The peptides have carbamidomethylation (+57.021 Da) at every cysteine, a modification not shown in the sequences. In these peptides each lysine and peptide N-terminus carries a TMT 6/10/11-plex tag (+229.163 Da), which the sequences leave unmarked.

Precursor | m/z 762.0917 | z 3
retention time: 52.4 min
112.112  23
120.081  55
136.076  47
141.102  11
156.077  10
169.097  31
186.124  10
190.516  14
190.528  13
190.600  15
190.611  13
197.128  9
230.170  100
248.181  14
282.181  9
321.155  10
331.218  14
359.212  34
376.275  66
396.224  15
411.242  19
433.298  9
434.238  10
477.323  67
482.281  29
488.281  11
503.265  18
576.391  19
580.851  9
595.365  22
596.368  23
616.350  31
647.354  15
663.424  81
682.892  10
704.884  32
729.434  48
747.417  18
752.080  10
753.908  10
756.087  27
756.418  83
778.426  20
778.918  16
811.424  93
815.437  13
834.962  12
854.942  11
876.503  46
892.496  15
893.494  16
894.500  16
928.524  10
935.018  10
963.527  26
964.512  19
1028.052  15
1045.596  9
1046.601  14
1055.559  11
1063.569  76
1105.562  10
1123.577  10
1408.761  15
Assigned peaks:
y1: 376.275
y2: 477.323
y3: 576.391
y4: 663.424
y11: 1408.761
y11++: 704.884
y13++: 834.962
y15++: 935.018
y16++: 963.527
b1: 359.212
b3: 503.265
b4: 616.350
b5: 729.434
b6: 876.503
y10-H2O++: 647.354
a1: 331.218
p-H2O+++: 756.087
p-NH3+++: 756.418
int PA-CO: 141.102
int PA: 169.097
int PAI: 282.181
int PAIN: 396.224
immonium F: 120.081
cleaved tag: 230.170
Match: EGSLLFPAINVNDSVTK with a sodium ion in place of a proton (+21.982 Da); the site is not settled
Posterior probability: 90%
Protein match: Adenosylhomocysteinase (ahcY, A0A6P1ZNC1)
Protein positions: 216-232
Neutral mass: 2283.253 Da

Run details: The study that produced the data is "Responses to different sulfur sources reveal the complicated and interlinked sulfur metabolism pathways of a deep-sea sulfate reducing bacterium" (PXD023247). Taxonomy: Oceanidesulfovibrio marinus. Sample details: run type: fraction series; strain: CS1; material: cells. Protease for the digest: trypsin. The spectra come from Q Exactive Plus, and fragmentation was by HCD.